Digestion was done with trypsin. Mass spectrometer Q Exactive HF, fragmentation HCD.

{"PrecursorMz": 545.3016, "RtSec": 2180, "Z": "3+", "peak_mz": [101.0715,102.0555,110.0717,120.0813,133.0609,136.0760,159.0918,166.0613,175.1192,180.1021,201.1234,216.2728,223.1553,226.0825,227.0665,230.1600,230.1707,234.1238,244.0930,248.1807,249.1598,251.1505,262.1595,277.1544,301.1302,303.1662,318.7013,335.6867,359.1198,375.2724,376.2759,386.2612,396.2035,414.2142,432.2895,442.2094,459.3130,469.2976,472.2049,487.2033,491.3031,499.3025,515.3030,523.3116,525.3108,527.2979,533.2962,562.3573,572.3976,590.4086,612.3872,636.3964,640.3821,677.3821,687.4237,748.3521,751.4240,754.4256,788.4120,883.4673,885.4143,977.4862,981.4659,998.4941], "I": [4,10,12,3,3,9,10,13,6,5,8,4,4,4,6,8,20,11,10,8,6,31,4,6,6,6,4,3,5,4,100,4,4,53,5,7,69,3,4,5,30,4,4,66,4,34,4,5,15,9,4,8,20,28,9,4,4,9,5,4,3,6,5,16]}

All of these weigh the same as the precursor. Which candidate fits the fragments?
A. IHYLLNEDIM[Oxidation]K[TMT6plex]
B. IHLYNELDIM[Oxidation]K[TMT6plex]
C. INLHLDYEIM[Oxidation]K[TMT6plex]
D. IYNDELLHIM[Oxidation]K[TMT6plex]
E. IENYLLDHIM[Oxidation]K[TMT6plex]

Answer: A
b and y ions matched in the spectrum: 13 for A, 10 for B, 6 for C, 8 for D and 6 for E.

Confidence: almost certain
Fragment matches: 376.2759 is y1; 459.3130 is y2-CH4SO; 523.3116 is y2; 414.2142 is b3; 527.2979 is b4; 251.1505 is b2; 230.1707 is tag ion; 640.3821 is b5; 998.4941 is b8; 572.3976 is y3-CH4SO; 110.0717 is imm H; 244.0930 is internal NE; 102.0555 is imm E; 687.4237 is y4-CH4SO; 136.0760 is imm Y; 754.4256 is b6; 636.3964 is y3; 230.1600 is y2-CH4SO^2; 277.1544 is internal YL; 977.4862 is y6-NH3; 301.1302 is internal HY; 249.1598 is internal YL-CO; 359.1198 is internal NED; 981.4659 is b8-NH3; 751.4240 is y4; 226.0825 is internal NE-H2O; 396.2035 is b3-H2O; 262.1595 is y2^2; 612.3872 is a5; 318.7013 is y3^2; 472.2049 is internal LNED; 223.1553 is a2; 883.4673 is b7; 499.3025 is a4